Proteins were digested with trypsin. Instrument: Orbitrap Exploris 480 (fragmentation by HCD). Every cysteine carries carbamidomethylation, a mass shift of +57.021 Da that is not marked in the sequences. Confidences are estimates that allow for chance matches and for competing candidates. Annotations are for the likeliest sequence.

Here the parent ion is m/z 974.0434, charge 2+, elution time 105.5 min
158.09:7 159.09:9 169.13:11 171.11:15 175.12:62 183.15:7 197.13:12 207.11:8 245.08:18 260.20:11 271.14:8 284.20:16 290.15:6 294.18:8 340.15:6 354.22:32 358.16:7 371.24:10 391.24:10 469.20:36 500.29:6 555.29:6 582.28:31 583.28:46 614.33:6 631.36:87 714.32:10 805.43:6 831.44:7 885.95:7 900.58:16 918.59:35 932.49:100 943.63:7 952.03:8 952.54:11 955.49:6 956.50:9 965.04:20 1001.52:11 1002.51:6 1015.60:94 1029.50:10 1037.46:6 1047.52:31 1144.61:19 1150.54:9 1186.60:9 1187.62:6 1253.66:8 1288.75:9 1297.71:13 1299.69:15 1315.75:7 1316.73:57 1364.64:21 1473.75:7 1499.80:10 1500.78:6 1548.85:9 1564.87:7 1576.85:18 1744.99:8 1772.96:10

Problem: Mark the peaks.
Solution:
* 175.12 = y1
* 371.24 = y3
* 631.36 = y5
* 831.44 = y7
* 932.49 = y8
* 1047.52 = y9
* 171.11 = b2
* 284.20 = b3
* 1015.60 = b9
* 1316.73 = b12
* 1576.85 = b14
* 1772.96 = b16
* 158.09 = y1-NH3
* 354.22 = y3-NH3
* 614.33 = y5-NH3
* 1029.50 = y9-H2O
* 1186.60 = y10-NH3
* 1499.80 = y13-NH3
* 500.29 = b5-H2O
* 1548.85 = a14
* 965.04 = p-H2O 2+
* 169.13 = PV-CO internal
* 197.13 = PV internal

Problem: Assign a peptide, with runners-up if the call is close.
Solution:
- AVLFSILRN[Deamidated]TAEPYPVR, near certain, 99%